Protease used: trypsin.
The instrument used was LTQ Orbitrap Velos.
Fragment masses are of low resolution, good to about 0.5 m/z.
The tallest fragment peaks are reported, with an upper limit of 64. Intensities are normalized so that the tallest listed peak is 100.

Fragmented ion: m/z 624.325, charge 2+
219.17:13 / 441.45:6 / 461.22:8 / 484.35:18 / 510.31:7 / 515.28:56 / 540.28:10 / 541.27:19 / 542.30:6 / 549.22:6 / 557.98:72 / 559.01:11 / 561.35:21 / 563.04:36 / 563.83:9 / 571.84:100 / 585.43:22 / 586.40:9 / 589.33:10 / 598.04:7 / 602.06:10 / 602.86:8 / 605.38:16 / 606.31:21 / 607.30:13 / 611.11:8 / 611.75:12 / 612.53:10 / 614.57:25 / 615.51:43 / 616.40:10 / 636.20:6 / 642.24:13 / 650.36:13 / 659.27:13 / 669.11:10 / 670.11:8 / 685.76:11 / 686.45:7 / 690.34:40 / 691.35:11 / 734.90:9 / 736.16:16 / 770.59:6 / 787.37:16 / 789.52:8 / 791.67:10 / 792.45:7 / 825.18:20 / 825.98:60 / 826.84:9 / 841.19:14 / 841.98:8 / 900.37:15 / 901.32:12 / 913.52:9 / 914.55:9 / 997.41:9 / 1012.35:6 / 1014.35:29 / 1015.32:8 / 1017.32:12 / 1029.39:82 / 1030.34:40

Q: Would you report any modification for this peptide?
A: No modification to report.

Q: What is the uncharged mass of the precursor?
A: Mass (neutral) 1246.635 Da, computed as (m/z − 1.00728) × 2.

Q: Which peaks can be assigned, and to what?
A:
219.17: y2 +IS
461.22: y4 +LE
589.33: y5 +K
690.34: y6 +T
789.52: y7 +V
659.27: b6
787.37: b7 +K
900.37: b8 +L
1029.39: b9 +E
515.28: b9 2+
571.84: b10 2+ +I
642.24: b6-NH3
1012.35: b9-NH3
615.51: prec-H2O 2+
691.35: y6 13C
1030.34: b9 13C

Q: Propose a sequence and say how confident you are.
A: TENNVTKLEIS 0.99

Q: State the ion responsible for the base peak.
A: The ion at m/z 571.84 is b10 2+, corresponding to the first 10 residues (TENNVTKLEI), charge 2+.

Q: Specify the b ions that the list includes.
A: b6, b7, b8, b9 and b10.

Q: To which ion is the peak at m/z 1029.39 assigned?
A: m/z 1029.39, ion b9, the first 9 residues (TENNVTKLE), charge 1+.

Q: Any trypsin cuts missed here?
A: 1 found, after K7.